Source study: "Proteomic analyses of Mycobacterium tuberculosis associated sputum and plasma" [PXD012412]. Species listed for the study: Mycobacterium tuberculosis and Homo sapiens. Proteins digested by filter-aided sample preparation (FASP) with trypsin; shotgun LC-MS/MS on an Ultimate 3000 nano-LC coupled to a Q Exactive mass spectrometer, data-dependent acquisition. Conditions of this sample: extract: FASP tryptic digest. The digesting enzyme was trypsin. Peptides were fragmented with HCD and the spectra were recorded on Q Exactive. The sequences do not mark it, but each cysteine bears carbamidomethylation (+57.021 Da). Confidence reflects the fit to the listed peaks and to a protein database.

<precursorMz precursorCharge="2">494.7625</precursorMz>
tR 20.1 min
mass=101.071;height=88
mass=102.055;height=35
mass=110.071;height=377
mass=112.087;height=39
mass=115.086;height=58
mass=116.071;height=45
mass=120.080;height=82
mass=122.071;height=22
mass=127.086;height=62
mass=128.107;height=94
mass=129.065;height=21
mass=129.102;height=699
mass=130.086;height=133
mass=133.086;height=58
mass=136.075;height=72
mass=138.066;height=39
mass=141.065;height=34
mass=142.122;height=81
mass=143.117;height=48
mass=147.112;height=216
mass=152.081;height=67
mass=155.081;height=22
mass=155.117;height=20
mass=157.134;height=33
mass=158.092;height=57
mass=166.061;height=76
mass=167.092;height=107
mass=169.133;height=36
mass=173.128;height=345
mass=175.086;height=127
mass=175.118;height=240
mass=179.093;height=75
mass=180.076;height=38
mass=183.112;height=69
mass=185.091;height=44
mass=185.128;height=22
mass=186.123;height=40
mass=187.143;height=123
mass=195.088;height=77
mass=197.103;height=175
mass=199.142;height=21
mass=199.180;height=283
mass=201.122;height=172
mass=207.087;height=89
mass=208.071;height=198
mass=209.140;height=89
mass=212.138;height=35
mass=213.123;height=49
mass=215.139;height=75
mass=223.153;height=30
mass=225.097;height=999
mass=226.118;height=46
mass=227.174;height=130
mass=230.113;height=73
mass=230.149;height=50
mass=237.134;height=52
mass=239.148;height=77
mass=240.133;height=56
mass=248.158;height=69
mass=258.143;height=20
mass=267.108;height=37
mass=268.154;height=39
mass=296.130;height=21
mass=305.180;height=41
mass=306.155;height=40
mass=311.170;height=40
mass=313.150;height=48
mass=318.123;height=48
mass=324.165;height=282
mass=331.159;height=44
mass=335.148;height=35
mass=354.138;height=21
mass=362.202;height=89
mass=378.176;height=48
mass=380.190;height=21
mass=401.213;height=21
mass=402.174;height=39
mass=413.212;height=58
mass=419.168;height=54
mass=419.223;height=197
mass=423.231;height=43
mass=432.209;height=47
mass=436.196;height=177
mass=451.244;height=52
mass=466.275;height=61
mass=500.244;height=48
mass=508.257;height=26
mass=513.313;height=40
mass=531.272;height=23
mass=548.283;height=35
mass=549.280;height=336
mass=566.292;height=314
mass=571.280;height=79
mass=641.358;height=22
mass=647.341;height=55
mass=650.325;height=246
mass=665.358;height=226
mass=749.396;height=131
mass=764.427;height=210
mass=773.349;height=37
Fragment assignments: 175.118 is y1, 566.292 is y4, 665.358 is y5, 764.427 is y6, 451.244 is y7++, 225.097 is b2, 324.165 is b3, 423.231 is b4, 158.092 is y1-NH3, 548.283 is y4-H2O, 207.087 is b2-H2O, 306.155 is b3-H2O, 197.103 is a2, 110.071 is imm H, 112.087 is imm R-NH3, 136.075 is imm Y
Candidate: SHVVDYLR [firm]
PTMs: none
Elemental formula: C44H69N13O13
Theoretical neutral mass: 987.5138 Da
Precursor error: -3.4 ppm
Matched intensity: 32%
Backbone bonds with an ion: 5 of 7
Source protein: S-adenosyl-L-methionine-dependent methyltransferase (ERS007679_04702, A0A655JU40)
Residues: 57-64